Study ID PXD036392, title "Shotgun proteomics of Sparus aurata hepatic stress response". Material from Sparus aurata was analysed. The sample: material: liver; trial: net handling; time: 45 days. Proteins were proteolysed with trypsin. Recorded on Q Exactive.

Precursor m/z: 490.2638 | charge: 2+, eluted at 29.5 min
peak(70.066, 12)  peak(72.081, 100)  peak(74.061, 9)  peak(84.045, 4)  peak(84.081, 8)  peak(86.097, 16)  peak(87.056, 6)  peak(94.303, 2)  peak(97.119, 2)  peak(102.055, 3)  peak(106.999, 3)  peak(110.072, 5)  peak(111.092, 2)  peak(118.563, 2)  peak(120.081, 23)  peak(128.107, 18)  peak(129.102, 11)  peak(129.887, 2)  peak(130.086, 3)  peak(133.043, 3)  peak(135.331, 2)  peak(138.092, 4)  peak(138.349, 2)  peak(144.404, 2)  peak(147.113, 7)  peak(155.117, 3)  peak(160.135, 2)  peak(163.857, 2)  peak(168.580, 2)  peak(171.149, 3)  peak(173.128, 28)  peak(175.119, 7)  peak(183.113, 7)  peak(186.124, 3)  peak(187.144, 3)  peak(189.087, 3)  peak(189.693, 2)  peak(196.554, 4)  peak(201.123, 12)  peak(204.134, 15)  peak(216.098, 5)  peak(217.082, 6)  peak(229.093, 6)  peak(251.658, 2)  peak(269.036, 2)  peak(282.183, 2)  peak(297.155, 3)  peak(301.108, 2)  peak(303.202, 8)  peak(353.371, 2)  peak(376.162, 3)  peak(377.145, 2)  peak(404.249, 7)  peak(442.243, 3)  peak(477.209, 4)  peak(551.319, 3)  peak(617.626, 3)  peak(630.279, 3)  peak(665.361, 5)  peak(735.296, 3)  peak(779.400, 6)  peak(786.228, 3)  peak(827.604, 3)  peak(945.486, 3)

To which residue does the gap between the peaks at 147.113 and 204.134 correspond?
The interval measures 57.021 and matches glycine (G), residue mass 57.021.

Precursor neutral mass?
Taking the proton mass 1.00728 off the m/z and then multiplying by 2 gives 978.513 Da.

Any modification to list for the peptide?
None.

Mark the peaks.
147.113: y1, 204.134: y2, 303.202: y3, 404.249: y4, 551.319: y5, 665.361: y6, 779.400: y7, 201.123: b2, 129.102: y1-H2O, 130.086: y1-NH3, 186.124: y2-H2O, 183.113: b2-H2O, 297.155: b3-H2O, 173.128: a2, 216.098: internal TN, 229.093: internal NN, 376.162: internal NNF, 477.209: internal TNNF, 72.081: V immonium, 74.061: T immonium, 84.081: K-NH3 immonium, 87.056: N immonium, 120.081: F immonium

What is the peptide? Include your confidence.
1. VTNNFTVGK, probability 99%

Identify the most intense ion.
Identity of m/z 72.081: V immonium - the immonium ion of valine.

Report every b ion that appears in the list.
b2.

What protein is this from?
Fatty acid binding protein 6 (FABP6, A0A671WYG8), residues 64 to 72.

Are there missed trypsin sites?
None present.